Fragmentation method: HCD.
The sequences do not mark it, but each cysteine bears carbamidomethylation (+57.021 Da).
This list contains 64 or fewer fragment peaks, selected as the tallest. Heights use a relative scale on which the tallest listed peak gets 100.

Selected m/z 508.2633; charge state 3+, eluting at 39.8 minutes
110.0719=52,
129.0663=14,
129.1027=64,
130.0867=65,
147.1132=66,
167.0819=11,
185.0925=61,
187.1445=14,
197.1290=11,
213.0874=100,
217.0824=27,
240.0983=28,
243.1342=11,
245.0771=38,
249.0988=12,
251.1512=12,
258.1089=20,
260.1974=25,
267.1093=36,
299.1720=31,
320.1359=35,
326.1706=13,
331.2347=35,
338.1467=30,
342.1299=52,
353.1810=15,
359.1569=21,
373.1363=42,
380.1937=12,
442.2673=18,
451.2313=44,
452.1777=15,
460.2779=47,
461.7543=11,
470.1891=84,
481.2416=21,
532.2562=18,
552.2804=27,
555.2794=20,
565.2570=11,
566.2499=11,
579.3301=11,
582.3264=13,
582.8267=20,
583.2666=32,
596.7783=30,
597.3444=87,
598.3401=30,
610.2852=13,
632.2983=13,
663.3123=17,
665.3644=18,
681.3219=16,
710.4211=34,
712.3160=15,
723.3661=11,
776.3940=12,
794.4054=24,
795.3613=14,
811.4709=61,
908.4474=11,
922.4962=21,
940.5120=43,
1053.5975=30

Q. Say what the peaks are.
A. 147.1132 = y1 +K; 260.1974 = y2 +L; 331.2347 = y3 +A; 460.2779 = y4 +E; 299.1720 = y5++ +H; 710.4211 = y6 +L; 811.4709 = y7 +T; 940.5120 = y8 +E; 1053.5975 = y9 +L; 213.0874 = b2 +PD; 342.1299 = b3 +E; 470.1891 = b4 +Q; 712.3160 = b6 +LE; 532.2562 = b9++ +TLH; 596.7783 = b10++ +E; 632.2983 = b11++ +A; 129.1027 = y1-H2O; 130.0867 = y1-NH3; 442.2673 = y4-H2O; 579.3301 = y5-H2O; 922.4962 = y8-H2O; 461.7543 = y8-H2O++; 582.3264 = y10-H2O++; 452.1777 = b4-H2O; 565.2570 = b5-H2O; 566.2499 = b5-NH3; 795.3613 = b7-H2O; 185.0925 = a2; 217.0824 = internal-DE-CO; 240.0983 = internal-EQ-H2O; 243.1342 = internal-LE; 245.0771 = internal-DE; 249.0988 = internal-HE-H2O; 251.1512 = internal-LH; 258.1089 = internal-EQ; 267.1093 = internal-HE; 320.1359 = internal-HEA-H2O; 338.1467 = internal-HEA; 373.1363 = internal-DEQ; 380.1937 = internal-LHE; 451.2313 = internal-LHEA; 481.2416 = internal-ETLH; 110.0719 = H immonium

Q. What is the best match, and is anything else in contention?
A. PDEQLETLHEALK
Reliability: 99%
Not ruled out: n/a

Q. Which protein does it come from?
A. N-chimaerin (CHN1, P15882), residues 372 to 384.

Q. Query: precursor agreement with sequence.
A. The calculated m/z is 508.2631, so the error is +0.4 ppm.

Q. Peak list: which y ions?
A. y1, y2, y3, y4, y5, y6, y7, y8 and y9.